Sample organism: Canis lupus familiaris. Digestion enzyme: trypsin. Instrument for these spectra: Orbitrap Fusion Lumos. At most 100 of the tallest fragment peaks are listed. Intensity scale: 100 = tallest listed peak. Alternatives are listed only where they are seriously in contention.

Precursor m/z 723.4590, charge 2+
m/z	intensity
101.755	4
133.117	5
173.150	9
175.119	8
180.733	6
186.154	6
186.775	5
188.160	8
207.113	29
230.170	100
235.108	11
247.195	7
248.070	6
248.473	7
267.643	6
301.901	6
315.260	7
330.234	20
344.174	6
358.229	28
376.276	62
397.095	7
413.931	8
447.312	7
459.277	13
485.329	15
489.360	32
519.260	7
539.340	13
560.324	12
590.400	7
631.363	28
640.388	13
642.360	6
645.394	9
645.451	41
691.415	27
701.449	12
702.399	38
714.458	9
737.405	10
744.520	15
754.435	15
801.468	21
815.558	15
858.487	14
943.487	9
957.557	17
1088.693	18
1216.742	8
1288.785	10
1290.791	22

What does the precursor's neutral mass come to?
That works out to 1444.903 Da: (m/z − 1.00728) × 2.

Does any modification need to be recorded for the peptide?
Modified: yes (a TMT 6/10/11-plex tag on the N-terminus and a TMT 6/10/11-plex tag on K10).

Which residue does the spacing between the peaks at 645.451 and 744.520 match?
Difference 99.069, in line with valine (V) (residue mass 99.068).

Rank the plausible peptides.
  [TMT6plex]-QTTAAVGVLK[TMT6plex] | secure, 99%

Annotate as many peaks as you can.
[(230.170, "whole tag"), (330.234, "a1"), (358.229, "b1"), (376.276, "y1"), (459.277, "b2"), (489.360, "y2"), (560.324, "b3"), (631.363, "b4"), (645.451, "y4"), (702.399, "b5"), (714.458, "precursor-H2O++"), (744.520, "y5"), (801.468, "b6"), (815.558, "y6"), (858.487, "b7"), (957.557, "b8"), (1088.693, "y9")]